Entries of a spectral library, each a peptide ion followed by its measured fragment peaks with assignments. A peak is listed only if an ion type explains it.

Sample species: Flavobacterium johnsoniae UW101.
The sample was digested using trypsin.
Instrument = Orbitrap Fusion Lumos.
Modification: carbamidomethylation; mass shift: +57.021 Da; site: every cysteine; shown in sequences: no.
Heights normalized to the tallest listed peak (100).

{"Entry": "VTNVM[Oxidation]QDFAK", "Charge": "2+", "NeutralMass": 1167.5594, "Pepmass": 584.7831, "ms2": [[129.10, 100, "y1-H2O+"], [130.09, 54, "y1-NH3+"], [147.11, 74, "y1+"], [173.13, 32, "a2+"], [200.14, 15, "y2-H2O+"], [201.12, 26, "b2+"], [218.15, 93, "y2+"], [297.15, 16, "b3-H2O+"], [365.22, 15, "y3+"], [480.25, 14, "y4+"], [691.33, 25, "y6-CH4SO+"], [755.34, 29, "y6+"], [904.45, 16, "y8-CH4SO+"], [968.45, 26, "y8+"]]}
ID confidence: 0.99

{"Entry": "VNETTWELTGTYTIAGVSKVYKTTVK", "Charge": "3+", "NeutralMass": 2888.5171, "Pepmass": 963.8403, "ms2": [[159.09, 41, "immonium W"], [197.09, 29, "b2-NH3+"], [214.12, 90, "b2+"], [215.14, 22, "int LT"], [216.13, 18, "int SK"], [226.08, 21, "int NE-H2O"], [244.09, 54, "int NE"], [260.14, 21, "int TW-CO"], [288.13, 33, "int TW"], [316.13, 46, "int WE"], [326.13, 23, "b3-NH3+"], [327.13, 30, "int NET-H2O"], [343.16, 47, "b3+"], [345.14, 21, "int NET"], [347.23, 17, "y3+"], [417.17, 30, "int TWE"], [448.27, 33, "y4+"], [576.37, 23, "y5+"], [739.43, 49, "y6+"], [838.50, 25, "y7+"], [908.51, 20, "y17++"], [966.59, 17, "y8+"], [1053.62, 59, "y9+"], [1152.69, 22, "y10+"], [1209.71, 81, "y11+"], [1280.75, 100, "y12+"], [1393.83, 38, "y13+"], [1494.88, 35, "y14+"], [1657.94, 20, "y15+"], [1816.01, 17, "y17+"]]}
ID confidence: 0.99